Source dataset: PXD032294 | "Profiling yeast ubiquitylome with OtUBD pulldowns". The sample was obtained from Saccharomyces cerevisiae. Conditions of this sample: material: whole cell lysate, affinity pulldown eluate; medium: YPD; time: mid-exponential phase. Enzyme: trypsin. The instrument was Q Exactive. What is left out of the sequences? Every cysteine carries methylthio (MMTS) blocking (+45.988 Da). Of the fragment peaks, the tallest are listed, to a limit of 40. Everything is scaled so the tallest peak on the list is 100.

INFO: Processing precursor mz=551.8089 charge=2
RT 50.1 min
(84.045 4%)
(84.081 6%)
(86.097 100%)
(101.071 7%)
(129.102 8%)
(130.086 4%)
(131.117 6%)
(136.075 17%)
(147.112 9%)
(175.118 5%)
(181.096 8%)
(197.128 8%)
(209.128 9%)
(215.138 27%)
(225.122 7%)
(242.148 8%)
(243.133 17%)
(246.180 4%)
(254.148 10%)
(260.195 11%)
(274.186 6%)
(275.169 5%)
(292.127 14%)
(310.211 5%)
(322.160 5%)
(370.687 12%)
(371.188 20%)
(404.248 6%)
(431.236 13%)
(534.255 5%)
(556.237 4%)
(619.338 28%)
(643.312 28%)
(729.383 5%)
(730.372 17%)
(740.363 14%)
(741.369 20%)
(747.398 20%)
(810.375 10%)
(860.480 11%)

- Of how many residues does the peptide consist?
  The peptide has 10 residues.

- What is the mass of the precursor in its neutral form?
  The value is 1101.603 Da, the product of (m/z − 1.00728) and 2.

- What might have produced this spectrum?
  ELIQSQGTVK [99%]

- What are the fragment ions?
  84.05 [immonium E-H2O] | 84.08 [immonium K-NH3] | 86.10 [immonium L/I] | 101.07 [immonium Q] | 129.10 [y1-H2O] | 130.09 [y1-NH3] | 147.11 [y1] | 215.14 [a2] | 225.12 [b2-H2O] | 242.15 [internal IQ] | 243.13 [b2] | 246.18 [y2] | 404.25 [y4] | 619.34 [y6] | 729.38 [y7-H2O] | 730.37 [y7-NH3] | 747.40 [y7] | 860.48 [y8]

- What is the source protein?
  Partitioning protein REP1 (REP1, P03871), residues 306 to 315.

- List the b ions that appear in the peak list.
  b2.